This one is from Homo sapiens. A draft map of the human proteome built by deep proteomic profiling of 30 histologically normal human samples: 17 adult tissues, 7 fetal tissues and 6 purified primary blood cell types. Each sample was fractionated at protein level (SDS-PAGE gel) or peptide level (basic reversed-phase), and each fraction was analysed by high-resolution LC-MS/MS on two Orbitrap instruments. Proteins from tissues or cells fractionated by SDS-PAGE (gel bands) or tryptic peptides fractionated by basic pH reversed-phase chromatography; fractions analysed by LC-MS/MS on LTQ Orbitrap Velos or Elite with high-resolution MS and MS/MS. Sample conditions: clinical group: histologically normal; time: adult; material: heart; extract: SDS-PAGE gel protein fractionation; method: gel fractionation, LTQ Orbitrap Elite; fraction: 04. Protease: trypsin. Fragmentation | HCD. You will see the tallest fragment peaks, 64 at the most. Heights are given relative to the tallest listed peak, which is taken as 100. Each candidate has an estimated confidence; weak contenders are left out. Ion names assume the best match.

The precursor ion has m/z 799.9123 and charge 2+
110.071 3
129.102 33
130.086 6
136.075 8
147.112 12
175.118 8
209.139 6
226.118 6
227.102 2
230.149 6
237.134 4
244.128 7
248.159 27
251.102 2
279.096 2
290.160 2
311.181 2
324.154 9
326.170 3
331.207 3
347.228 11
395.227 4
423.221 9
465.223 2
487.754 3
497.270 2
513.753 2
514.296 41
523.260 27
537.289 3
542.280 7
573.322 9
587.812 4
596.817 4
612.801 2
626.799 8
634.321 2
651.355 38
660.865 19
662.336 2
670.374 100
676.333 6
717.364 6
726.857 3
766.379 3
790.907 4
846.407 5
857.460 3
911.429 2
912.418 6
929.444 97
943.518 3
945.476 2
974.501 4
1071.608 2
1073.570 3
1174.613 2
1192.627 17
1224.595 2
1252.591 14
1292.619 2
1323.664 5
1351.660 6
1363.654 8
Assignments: 129.102 (y1-H2O), 130.086 (y1-NH3), 136.075 (imm Y), 147.112 (y1), 227.102 (internal-PE), 230.149 (y2-H2O), 244.128 (internal-DK), 248.159 (y2), 251.102 (a2), 279.096 (b2), 311.181 (internal-PGR), 324.154 (internal-PPE), 326.170 (internal-PEV), 347.228 (y3), 423.221 (internal-PPEV), 465.223 (b8++), 513.753 (b9++), 523.260 (internal-PGRPD), 573.322 (y5), 587.812 (y11-H2O++), 596.817 (y11++), 626.799 (b11++), 660.865 (y12++), 670.374 (y6), 676.333 (b12++), 717.364 (b6), 726.857 (b13++), 790.907 (precursor-H2O++), 911.429 (b8-H2O), 912.418 (b8-NH3), 929.444 (b8), 1174.613 (y11-H2O), 1192.627 (y11), 1224.595 (a11), 1252.591 (b11), 1323.664 (a12), 1351.660 (b12)
Peptide call: YDKPGRPDPPEVTK (99%)
Modified residues: none
Formula: C71H111N19O23
Error: +0.0 ppm
Matched intensity: 74%
Bonds covered: 8 of 13
Measured neutral mass: 1597.810 Da
Residues the ladder does not order: Y1-D2, P4-R6, P7-D8, P10-E11